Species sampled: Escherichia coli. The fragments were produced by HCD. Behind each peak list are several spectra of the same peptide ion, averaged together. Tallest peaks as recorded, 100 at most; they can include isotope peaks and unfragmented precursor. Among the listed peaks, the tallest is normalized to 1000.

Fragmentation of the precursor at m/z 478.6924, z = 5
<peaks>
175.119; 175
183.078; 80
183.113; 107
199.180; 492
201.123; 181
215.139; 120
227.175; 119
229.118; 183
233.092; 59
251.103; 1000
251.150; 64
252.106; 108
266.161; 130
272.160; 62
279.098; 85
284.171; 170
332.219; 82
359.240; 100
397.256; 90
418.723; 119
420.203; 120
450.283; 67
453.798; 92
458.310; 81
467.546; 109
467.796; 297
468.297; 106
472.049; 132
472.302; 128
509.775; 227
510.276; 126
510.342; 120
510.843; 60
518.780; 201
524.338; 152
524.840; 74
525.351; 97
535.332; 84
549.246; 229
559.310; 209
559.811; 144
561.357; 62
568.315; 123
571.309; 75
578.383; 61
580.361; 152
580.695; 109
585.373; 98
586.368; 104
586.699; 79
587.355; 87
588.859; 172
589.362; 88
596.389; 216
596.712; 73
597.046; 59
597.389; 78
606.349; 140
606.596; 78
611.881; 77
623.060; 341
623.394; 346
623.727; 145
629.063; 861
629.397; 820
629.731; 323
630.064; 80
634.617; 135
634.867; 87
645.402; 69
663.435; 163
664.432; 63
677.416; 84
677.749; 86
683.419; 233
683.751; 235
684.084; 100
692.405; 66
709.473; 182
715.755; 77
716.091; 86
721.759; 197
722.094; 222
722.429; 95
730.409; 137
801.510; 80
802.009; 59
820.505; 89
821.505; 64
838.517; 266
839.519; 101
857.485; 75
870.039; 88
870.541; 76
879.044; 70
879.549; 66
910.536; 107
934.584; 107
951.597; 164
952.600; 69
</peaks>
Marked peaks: 284.17 [y2+ +HK], 397.26 [y3+ +I], 525.35 [y4+ +K], 596.39 [y5+ +A], 709.47 [y6+ +I], 838.52 [y7+ +E], 951.60 [y8+ +L], 561.36 [y10++ +GL], 611.88 [y11++ +T], 596.71 [y16+++], 629.06 [y17+++ +P], 683.42 [y18+++ +Y], 721.76 [y19+++ +D], 227.18 [b2+ +IL], 634.87 [b11++], 266.16 [y2-H2O+], 820.51 [y7-H2O+], 199.18 [a2+], 272.16 [int(TGL)], 450.28 [int(AKIH)], 535.33 [int(PARPL)], 663.44 [int(PARPLK)], 597.05 [y16+++ 13C], 597.39 [y16+++ 13C2], 629.40 [y17+++ 13C], 629.73 [y17+++ 13C2], 630.06 [y17+++ 13C3], 664.43 [int(PARPLK) 13C], 683.75 [y18+++ 13C], 684.08 [y18+++ 13C2], 722.09 [y19+++ 13C], 722.43 [y19+++ 13C2], 821.51 [y7-H2O+ 13C], 839.52 [y7+ 13C], 952.60 [y8+ 13C]
Top hit: ILDYPARPLKTGLLEIAKIHK, 99%
Modified residues: none
Matched intensity: 42%
Bond coverage: 13 of 20
Protein match: Sulfite reductase [NADPH] hemoprotein beta-component (cysI, P17846)
Protein positions: 367-387
Protein's organism: Escherichia coli
Residues whose order the peaks leave open: A6-K10, G12-L13, H20-K21